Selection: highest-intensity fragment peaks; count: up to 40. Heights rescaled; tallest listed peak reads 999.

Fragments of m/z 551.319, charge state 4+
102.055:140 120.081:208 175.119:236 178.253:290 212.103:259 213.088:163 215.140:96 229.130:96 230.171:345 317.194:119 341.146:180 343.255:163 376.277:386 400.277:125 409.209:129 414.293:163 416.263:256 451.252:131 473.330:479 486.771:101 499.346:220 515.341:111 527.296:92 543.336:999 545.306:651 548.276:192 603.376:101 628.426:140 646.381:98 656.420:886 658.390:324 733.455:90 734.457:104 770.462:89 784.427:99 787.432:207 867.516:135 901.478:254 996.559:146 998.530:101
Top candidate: [+229.1629]-AVVM[+15.9949]TAGDTITPDVLPK[+229.1629] [very likely]
Modified residues: a TMT 6/10/11-plex tag on the N-terminus, oxidation on M4 and a TMT 6/10/11-plex tag on K17 | Calculated mass: 2201.2383 Da | Bond coverage: 5 of 16 | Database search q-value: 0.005 | Protein: Sigma54 specific transcriptional regulator, Fis family (Dhaf_4608, B8FXK8) | Organism: Desulfitobacterium hafniense | Precursor neutral mass: 2201.247 Da | Order taken from the database: A1-V2, T5-L15
What each peak is:
  473.330 y(2)+
  376.277 y(1)+
  230.171 whole tag
  499.346 b(3)+
  400.277 b(2)+
  646.381 b(4)+

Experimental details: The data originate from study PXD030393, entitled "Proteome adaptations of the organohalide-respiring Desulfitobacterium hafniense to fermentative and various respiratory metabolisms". The material is from Desulfitobacterium hafniense DCB-2. Conditions of this sample: strain: DCB-2; material: cells; extract: OFF-Gel peptide fraction; fraction: 01. The digest was prepared with trypsin. Spectra from Orbitrap Fusion Lumos, fragmentation method HCD.